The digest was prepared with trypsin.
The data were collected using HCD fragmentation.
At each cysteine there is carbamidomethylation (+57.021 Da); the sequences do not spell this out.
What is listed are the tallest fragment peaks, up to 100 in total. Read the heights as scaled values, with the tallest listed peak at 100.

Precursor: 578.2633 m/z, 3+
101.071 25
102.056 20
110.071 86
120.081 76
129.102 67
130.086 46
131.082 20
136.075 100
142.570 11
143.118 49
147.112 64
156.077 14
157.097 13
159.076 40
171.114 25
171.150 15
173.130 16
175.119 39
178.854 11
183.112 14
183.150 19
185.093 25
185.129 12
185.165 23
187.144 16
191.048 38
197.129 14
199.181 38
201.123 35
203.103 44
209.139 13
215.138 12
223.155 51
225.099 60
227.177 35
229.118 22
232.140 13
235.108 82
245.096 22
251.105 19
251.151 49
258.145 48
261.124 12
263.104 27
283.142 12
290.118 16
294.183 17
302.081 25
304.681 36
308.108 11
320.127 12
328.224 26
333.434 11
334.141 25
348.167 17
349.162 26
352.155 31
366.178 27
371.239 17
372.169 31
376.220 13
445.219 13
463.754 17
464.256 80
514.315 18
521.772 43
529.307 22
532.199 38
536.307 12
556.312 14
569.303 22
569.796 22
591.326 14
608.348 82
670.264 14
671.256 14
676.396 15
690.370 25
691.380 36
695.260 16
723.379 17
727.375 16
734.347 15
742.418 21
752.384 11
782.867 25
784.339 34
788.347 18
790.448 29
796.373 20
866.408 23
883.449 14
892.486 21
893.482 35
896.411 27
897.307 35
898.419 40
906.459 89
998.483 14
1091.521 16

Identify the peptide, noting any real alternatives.
#1 SHFCYSDLDPNHIK (prob. 0.99)

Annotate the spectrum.
110.071: Imm-H
120.081: Imm-F
129.102: y1-H2O
130.086: y1-NH3
136.075: Imm-Y
147.112: y1
225.099: b2
304.681: y5(2+)
349.162: internal PNH
372.169: b3
532.199: b4
591.326: y5-NH3
608.348: y5
695.260: b5
723.379: y6
897.307: b7